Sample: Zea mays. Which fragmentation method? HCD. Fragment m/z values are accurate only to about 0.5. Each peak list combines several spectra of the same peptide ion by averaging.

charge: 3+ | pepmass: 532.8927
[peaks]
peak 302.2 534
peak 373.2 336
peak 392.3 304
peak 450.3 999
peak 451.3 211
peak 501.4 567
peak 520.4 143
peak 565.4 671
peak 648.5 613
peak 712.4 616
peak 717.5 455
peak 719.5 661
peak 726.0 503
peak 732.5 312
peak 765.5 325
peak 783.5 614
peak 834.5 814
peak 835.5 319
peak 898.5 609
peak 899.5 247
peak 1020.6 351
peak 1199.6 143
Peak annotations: 450.3 y3 | 565.4 y4 | 712.4 y5 | 783.5 y6 | 392.3 y6++ | 898.5 y7 | 1199.6 y10 | 717.5 y12++ | 726.0 b12++ | 451.3 y3 M+1 | 899.5 y7 M+1
Rank 1: YYADGEDAFDM(ox)RK
Conf.: 0.99
Close rivals: none
Calculated mass: 1595.6562 Da
Intensity explained: 52%
Bond coverage: 8 of 12
Order not fixed by the main ion series: Y2-A3, D4-E6, M11-R12